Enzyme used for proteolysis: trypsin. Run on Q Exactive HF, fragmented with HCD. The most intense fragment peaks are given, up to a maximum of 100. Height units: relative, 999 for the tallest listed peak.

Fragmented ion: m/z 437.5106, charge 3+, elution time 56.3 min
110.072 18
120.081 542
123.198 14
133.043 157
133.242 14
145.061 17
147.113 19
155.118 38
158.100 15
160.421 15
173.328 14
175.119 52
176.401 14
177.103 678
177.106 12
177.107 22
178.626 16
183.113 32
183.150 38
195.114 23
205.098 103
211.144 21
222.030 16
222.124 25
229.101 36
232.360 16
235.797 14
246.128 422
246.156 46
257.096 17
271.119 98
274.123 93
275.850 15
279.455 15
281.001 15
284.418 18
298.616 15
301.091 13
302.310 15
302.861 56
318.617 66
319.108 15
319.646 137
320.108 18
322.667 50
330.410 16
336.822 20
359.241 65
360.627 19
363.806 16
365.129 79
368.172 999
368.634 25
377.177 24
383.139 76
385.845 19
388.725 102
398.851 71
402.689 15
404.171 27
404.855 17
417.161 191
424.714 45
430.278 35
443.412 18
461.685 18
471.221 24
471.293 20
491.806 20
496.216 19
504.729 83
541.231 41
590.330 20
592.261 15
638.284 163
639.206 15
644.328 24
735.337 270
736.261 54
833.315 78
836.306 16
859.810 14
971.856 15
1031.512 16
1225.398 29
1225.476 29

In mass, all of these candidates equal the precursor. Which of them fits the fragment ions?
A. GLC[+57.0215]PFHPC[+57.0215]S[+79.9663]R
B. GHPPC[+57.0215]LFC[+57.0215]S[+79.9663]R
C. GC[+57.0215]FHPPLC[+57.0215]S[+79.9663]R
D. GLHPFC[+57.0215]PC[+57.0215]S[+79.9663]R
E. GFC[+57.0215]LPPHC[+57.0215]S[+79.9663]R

(E)

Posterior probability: 99%
Fragment assignments: imm. H (110.072), imm. F (120.081), imm. C(cam) (133.043), y1 (175.119), a2 (177.103), LP-CO internal (183.150), PP internal (195.114), b2 (205.098), LP internal (211.144), C[+57.0215]L-CO internal (246.128), y4-H3PO4++ (271.119), C[+57.0215]L internal (274.123), y5-H3PO4++ (319.646), y4++ (320.108), b3 (365.129), y6-H3PO4++ (368.172), y5++ (368.634), y3-H3PO4 (404.171), precursor-H3PO4+++ (404.855), y6++ (417.161), y7-H3PO4++ (424.714), y8-H3PO4++ (504.729), y4-H3PO4 (541.231), y5-H3PO4 (638.284), y4 (639.206), y6-H3PO4 (735.337), y5 (736.261), y6 (833.315)